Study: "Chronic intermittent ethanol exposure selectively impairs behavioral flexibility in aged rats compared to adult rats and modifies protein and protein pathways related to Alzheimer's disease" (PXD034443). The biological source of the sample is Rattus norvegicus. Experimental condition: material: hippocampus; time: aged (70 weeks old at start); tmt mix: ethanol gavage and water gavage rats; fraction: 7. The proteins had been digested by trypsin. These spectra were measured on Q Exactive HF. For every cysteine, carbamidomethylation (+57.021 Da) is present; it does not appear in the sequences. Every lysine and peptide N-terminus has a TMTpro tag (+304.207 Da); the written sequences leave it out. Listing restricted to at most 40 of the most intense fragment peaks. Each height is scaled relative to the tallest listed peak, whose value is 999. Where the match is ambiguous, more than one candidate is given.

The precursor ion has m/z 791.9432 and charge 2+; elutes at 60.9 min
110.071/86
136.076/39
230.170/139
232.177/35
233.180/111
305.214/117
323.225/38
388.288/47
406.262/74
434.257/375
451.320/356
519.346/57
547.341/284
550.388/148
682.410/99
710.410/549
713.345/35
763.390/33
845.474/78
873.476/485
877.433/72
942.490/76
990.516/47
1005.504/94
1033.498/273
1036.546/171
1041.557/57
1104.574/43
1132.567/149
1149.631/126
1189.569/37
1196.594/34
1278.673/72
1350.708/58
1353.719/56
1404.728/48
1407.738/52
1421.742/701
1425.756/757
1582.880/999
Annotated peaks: 451.320 [y1]; 550.388 [y2]; 1036.546 [y5]; 1149.631 [y6]; 434.257 [b1]; 547.341 [b2]; 710.410 [b3]; 873.476 [b4]; 1033.498 [b5]; 1132.567 [b6]; 406.262 [a1]; 519.346 [a2]; 682.410 [a3]; 845.474 [a4]; 1005.504 [a5]; 1104.574 [a6]; 1582.880 [precursor]; 136.076 [imm(Y)]; 305.214 [intact tag]
Proposed peptide: ELYYCVK
Probability: 0.99
Other possibilities: none
Chemical formula: C61[13C]14H117N11[15N]4O19S
Calculated mass: 1581.8722 Da
Precursor error: -0.2 ppm
Source protein: MAP kinase-activating death domain protein (Madd, O08873)
Location: 1472-1478
Organism: Rattus norvegicus
Neutral mass: 1581.872 Da
Stretches of unproven order: none